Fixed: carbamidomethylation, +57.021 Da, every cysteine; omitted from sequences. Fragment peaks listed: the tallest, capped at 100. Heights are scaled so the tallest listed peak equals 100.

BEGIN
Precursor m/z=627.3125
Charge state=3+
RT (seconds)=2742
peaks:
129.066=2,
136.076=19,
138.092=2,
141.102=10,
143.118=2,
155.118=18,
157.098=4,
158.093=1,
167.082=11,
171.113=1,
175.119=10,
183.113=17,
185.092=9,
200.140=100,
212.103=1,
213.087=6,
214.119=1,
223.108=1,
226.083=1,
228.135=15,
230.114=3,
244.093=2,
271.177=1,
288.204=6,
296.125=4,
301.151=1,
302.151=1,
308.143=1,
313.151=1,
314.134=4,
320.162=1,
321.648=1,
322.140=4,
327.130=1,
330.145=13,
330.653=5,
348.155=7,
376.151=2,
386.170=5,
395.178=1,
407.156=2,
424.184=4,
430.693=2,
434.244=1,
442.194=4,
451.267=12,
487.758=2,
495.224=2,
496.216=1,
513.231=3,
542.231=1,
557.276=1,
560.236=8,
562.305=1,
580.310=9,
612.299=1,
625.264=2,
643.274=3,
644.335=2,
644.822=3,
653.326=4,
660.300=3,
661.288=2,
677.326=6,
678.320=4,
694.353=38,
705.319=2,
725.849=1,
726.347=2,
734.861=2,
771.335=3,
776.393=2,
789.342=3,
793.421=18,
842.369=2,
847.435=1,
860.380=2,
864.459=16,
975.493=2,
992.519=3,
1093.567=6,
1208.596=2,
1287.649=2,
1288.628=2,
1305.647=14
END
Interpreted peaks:
immonium Y: 136.076
int AV-28: 143.118
int PS-28: 157.098
y1-17: 158.093
int PS-18: 167.082
int AV: 171.113
y1: 175.119
int PS: 185.092
a2: 200.140
int TQ-18: 212.103
int PD: 213.087
int VN: 214.119
int NE-18: 226.083
b2: 228.135
int TQ: 230.114
int NE: 244.093
y2-17: 271.177
y2: 288.204
int PDT-18: 296.125
int TQA: 301.151
int PDT: 314.134
int PSY-18: 330.145
int PSY: 348.155
int YPD: 376.151
int NEY: 407.156
y3-17: 434.244
int PDTQ: 442.194
y3: 451.267
y8-18(2+): 487.758
int PDTQA: 513.231
b5-18: 557.276
int PSYPD: 560.236
y4-18: 562.305
y4: 580.310
int PDTQAV: 612.299
y11(2+): 653.326
int PSYPDT: 661.288
y5-17: 677.326
y5: 694.353
y12-18(2+): 725.849
y12-17(2+): 726.347
y12(2+): 734.861
y6-17: 776.393
y6: 793.421
y7-17: 847.435
y7: 864.459
y8-17: 975.493
y8: 992.519
y9: 1093.567
y10: 1208.596
y11-17: 1288.628
y11: 1305.647
Ranking:
1) NIPSYPDTQAVNEYLR [0.99]
PTMs: none | Error: +2.4 ppm | Protein match: Alsin (ALS2, Q96Q42) | Residues: 335-350 | Organism: Homo sapiens | Observed mass: 1878.916 Da

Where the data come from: The sample was sourced from Homo sapiens. The digesting enzyme was trypsin. The method of fragmentation was HCD.